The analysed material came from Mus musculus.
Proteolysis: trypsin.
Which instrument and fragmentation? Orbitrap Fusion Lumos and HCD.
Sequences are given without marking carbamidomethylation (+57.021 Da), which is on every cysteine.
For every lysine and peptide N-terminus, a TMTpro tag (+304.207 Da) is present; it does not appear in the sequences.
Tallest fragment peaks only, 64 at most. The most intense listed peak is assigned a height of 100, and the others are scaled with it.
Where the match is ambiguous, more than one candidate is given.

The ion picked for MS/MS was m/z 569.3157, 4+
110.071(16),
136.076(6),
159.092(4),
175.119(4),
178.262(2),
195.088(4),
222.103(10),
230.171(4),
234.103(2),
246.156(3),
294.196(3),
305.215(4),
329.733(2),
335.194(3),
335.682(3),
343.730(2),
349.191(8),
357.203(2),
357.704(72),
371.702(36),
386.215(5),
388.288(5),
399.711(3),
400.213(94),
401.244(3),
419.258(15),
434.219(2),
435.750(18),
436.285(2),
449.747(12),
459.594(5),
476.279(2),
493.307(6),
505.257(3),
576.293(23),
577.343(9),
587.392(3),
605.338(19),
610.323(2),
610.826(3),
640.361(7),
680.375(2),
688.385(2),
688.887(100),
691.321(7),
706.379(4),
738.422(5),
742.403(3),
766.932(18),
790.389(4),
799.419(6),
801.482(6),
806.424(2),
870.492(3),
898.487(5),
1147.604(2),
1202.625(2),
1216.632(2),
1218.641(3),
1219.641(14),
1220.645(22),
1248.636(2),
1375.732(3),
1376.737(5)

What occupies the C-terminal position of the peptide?
That is arginine (R).

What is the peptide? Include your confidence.
NWHGVPGKVDAAMAGR (0.99)

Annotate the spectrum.
* 688.89 = y11 2+
* 400.21 = b4 2+
* 371.70 = b3 2+
* 576.29 = y6
* 605.34 = b2
* 766.93 = y13 2+
* 110.07 = immonium H
* 419.26 = b1
* 449.75 = b5 2+
* 577.34 = a2
* 691.32 = y7
* 640.36 = y10 2+
* 801.48 = internal-PGKVD
* 799.42 = b4
* 459.59 = y11 3+
* 898.49 = b5
* 738.42 = y12 2+
* 790.39 = y8
* 175.12 = y1
* 159.09 = immonium W
* 305.22 = intact tag
* 195.09 = internal-HG
* 742.40 = b3
* 505.26 = y5
* 870.49 = a5
* 680.38 = y11-NH3 2+
* 434.22 = y4

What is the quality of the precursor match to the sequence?
Calculated m/z: 569.3160; error: -0.5 ppm.